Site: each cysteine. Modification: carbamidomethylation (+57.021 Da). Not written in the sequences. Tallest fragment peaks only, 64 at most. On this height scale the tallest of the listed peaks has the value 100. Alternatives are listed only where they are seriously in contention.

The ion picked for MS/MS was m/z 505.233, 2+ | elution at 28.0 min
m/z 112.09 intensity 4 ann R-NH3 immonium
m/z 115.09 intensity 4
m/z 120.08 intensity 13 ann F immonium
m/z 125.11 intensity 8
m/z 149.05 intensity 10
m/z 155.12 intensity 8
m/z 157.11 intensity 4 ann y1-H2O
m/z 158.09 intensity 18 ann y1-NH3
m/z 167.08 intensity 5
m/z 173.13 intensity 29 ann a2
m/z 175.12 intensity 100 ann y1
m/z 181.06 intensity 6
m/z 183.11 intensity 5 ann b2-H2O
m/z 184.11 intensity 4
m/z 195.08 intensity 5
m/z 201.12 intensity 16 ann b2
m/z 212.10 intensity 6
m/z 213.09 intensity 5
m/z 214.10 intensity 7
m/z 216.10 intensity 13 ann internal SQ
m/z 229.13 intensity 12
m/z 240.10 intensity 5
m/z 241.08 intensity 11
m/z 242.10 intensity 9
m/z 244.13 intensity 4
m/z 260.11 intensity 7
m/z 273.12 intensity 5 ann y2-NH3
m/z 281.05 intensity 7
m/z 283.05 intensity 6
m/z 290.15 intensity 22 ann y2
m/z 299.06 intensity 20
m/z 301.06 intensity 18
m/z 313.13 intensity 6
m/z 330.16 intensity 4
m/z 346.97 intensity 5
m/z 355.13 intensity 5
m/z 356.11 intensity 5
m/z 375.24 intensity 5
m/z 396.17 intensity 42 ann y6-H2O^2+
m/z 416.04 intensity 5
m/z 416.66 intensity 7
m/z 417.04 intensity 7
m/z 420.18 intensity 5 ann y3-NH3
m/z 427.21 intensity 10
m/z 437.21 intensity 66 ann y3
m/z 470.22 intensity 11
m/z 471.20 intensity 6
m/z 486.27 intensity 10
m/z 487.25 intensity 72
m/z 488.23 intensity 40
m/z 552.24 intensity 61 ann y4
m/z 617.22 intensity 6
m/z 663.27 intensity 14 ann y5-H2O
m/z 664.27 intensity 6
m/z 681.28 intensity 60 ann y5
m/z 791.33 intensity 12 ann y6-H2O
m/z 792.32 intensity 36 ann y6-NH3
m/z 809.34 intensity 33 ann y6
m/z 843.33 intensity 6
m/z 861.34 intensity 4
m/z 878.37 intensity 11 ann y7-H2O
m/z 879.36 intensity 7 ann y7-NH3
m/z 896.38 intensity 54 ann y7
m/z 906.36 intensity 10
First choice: LSQEDFDR
Estimated probability: 99%
PTMs: none
Chemical formula: C42H64N12O17
Calculated mass: 1008.4512 Da
Explained intensity: 61%
Backbone bonds with an ion: 7 of 7
Protein: Rab5 GDP/GTP exchange factor (RABGEF1, Q9UJ41)
Species: Homo sapiens
Precursor neutral mass: 1008.451 Da

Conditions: The biological material was derived from Homo sapiens. Fragmentation = HCD.